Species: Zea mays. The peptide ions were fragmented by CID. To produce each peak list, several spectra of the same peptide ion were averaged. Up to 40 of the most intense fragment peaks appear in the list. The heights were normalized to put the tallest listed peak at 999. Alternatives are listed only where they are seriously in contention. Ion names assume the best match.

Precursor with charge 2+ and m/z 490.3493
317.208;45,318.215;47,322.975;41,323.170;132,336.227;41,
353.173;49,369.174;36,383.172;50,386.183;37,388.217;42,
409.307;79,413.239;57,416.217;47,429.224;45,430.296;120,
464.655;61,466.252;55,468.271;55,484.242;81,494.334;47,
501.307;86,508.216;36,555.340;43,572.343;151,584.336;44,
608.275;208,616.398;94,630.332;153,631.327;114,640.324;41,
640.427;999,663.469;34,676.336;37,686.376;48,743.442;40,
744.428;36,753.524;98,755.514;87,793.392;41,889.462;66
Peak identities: {"y3": 317.208, "y4": 430.296, "y6": 640.427, "y7": 753.524, "b6": 663.469}
Proposed sequence: LLIPLIIGK
Estimated confidence: 98%
Not ruled out: none close
Formula: C49H90N10O10 | Calculated mass: 978.6841 Da